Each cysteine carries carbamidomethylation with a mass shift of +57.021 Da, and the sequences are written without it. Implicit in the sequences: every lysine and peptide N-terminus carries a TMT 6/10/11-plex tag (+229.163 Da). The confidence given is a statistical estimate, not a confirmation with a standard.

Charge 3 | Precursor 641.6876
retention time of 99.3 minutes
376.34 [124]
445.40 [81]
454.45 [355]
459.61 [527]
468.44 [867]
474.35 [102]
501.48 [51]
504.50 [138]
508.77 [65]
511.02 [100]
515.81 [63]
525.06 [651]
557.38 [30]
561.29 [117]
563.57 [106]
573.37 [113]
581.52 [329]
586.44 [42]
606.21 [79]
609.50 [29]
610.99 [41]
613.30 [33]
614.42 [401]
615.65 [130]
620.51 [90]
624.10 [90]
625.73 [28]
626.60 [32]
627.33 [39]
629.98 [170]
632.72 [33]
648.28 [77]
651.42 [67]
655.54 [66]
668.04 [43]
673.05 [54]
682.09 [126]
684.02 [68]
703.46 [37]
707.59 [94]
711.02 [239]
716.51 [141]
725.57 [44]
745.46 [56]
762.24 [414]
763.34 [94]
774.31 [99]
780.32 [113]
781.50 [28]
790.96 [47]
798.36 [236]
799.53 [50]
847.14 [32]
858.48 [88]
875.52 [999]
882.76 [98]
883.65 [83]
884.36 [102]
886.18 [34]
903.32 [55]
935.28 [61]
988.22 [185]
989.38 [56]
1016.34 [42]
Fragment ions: b7^2 (468.44), y4 (474.35), b3 (501.48), b8^2 (525.06), y5 (561.29), y10^2 (563.57), b9^2 (581.52), b4 (614.42), y6 (648.28), y12^2 (655.54), b11^2 (682.09), b12-18^2 (716.51), b12^2 (725.57), y7 (762.24), y7 iso1 (763.34), b13^2 (774.31), y15^2 (790.96), b6 (798.36), b6 iso1 (799.53)
Candidate: LTGIPSHILNSSPSDR
Estimated confidence: very strong, 99%
Competing matches: none found
Modifications: only the fixed ones | Calculated mass: 1922.0424 Da | Mass error: -0.8 ppm | Share of listed intensity explained: 44% | Bonds covered: 11 of 15 | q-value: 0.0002 | Source protein: Death domain-containing protein CRADD (CRADD, P78560) | Location: 103-118 | Protein's organism: Homo sapiens | Order not fixed by the main ion series: T2-G3, P5-S6, S14-R16

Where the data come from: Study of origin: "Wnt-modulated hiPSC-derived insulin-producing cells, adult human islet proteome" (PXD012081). Sample organism: Homo sapiens. Conditions of this sample: run type: fraction series; material: hiPSC-derived pancreatic endocrine cells and adult pancreatic islets (mixed in TMT pool); extract: basic pH reversed-phase peptide fraction. The peptides result from digestion with trypsin. Run on Orbitrap Fusion, fragmented with CID. Expect fragment mass errors of up to 0.5 m/z.